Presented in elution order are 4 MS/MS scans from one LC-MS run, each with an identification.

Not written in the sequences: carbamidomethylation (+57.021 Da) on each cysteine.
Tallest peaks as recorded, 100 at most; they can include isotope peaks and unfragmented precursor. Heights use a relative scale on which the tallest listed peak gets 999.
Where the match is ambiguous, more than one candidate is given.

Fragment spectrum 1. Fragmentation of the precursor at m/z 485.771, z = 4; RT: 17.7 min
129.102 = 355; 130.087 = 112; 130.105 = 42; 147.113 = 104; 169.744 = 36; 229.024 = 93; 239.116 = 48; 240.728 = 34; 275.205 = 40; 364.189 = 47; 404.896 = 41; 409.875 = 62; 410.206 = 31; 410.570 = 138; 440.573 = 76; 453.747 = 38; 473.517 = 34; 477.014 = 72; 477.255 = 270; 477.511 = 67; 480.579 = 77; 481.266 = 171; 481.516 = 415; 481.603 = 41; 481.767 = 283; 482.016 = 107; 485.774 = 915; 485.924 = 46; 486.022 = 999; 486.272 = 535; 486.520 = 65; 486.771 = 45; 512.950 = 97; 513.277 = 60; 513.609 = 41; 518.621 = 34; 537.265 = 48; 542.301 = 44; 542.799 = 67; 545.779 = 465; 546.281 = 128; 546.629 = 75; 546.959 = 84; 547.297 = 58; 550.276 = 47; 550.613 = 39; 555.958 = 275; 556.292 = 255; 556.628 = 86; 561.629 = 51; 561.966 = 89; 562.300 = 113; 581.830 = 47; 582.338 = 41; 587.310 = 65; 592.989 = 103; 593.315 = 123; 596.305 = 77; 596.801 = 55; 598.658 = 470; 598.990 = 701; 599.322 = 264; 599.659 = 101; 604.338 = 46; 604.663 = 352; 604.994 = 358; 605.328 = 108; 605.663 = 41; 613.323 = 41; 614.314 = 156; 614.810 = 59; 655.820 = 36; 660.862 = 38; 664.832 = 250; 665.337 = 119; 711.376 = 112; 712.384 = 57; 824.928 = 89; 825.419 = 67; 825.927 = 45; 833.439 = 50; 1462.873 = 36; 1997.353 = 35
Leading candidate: KPRAEEERRIAAEEKK - highly likely, 90%
Modified residues: none | Calculated monoisotopic mass: 1939.0599 Da
Peak identities: {"147.113": "y1 +K", "275.205": "y2 +K", "604.338": "y5 +AEE", "410.570": "y10^3+", "604.663": "y15^3+", "453.747": "y15^4+", "711.376": "b6", "512.950": "b13^3+", "833.439": "b14^2+ +E", "555.958": "b14^3+", "598.658": "b15^3+ +K", "129.102": "y1-18", "130.087": "y1-17", "587.310": "y5-17", "824.928": "b14-17^2+", "481.266": "parent-18^4+", "481.516": "parent-17^4+", "485.774": "parent^4+", "130.105": "y1-18 M+1", "481.767": "parent-17^4+ M+1", "482.016": "parent-17^4+ M+2", "486.022": "parent^4+ M+1", "486.272": "parent^4+ M+2", "486.520": "parent^4+ M+3", "556.292": "b14^3+ M+1", "556.628": "b14^3+ M+2", "598.990": "b15^3+ M+1", "599.322": "b15^3+ M+2", "599.659": "b15^3+ M+3", "604.994": "y15^3+ M+1", "605.328": "y15^3+ M+2", "605.663": "y15^3+ M+3", "712.384": "b6 M+1"}

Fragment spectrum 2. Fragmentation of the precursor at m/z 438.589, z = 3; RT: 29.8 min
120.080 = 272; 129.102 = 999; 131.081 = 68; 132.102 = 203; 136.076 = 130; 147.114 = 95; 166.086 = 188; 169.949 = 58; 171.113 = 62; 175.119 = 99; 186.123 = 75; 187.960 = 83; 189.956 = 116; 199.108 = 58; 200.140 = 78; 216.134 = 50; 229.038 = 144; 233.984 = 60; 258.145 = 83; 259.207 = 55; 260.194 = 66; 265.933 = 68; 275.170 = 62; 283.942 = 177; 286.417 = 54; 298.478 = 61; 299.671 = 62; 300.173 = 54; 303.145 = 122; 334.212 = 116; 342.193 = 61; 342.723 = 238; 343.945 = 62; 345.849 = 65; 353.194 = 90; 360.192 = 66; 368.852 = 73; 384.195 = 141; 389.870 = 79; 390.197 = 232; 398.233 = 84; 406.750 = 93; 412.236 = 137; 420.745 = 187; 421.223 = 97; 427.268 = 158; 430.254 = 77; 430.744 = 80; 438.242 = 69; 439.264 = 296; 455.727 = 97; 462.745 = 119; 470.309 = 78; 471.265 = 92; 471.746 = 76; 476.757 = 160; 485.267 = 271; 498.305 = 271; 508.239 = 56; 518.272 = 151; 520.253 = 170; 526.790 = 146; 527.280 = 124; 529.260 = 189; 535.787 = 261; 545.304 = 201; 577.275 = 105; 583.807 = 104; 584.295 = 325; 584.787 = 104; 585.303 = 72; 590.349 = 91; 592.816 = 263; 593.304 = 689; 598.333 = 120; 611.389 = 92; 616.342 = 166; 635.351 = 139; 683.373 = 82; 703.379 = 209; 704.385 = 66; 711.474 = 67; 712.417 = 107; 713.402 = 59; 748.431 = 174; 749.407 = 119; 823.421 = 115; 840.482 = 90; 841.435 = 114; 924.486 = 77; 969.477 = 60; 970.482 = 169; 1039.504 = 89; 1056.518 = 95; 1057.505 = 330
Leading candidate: KANIALSAGNVQK - highly likely, 90%
Modified residues: none | Calculated monoisotopic mass: 1312.7463 Da
Peak identities: {"147.114": "y1 +K", "275.170": "y2 +Q", "545.304": "y5 +GNV", "616.342": "y6 +A", "703.379": "y7 +S", "200.140": "b2 +KA", "427.268": "b4 +NI", "498.305": "b5 +A", "611.389": "b6 +L", "129.102": "y1-18", "258.145": "y2-17", "471.265": "y4-17", "470.309": "a5", "704.385": "y7 M+1"}

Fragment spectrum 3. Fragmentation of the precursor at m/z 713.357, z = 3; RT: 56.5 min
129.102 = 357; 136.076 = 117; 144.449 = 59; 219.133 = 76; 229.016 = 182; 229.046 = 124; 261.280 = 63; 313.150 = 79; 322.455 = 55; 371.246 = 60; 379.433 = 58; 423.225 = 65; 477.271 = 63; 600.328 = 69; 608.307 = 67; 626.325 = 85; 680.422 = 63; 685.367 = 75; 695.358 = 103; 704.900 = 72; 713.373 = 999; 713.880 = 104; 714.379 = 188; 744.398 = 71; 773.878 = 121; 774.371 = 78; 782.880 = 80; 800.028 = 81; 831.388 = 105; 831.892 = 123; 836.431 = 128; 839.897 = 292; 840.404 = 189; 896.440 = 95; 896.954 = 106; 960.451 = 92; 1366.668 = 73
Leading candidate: KLQTASDESYKDPTNIQLS - highly likely, 90%
Modified residues: none | Calculated monoisotopic mass: 2137.0539 Da
Peak identities: {"219.133": "y2 +LS", "744.398": "b7", "960.451": "b9 +ES", "626.325": "b11^2+ +YK", "1366.668": "b12 +D", "782.880": "b14^2+ +PT", "839.897": "b15^2+ +N", "896.440": "b16^2+ +I", "773.878": "b14-18^2+", "831.388": "b15-17^2+", "313.150": "PTN internal", "136.076": "imm. Y", "831.892": "b15-17^2+ M+1", "840.404": "b15^2+ M+1"}

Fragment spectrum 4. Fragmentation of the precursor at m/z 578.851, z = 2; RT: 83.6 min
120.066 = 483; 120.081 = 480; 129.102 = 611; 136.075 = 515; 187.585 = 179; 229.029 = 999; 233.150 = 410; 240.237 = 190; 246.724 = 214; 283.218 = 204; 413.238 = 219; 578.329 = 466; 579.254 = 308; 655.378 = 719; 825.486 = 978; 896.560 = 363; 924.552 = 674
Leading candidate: KEAINVIGVTL - highly likely, 90%
Modified residues: none | Calculated monoisotopic mass: 1155.6863 Da
Peak identities: {"233.150": "y2 +TL", "655.378": "b6", "825.486": "b8 +IG", "924.552": "b9 +V", "896.560": "a9"}

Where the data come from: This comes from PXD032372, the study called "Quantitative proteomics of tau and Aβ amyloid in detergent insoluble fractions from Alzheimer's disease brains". Sample organism: Homo sapiens. Sample details: material: frontal cortex; clinical group: Alzheimer's disease. The proteins had been digested by Lys-N. The peptide ions were fragmented by HCD; the mass spectrometer was Orbitrap Eclipse.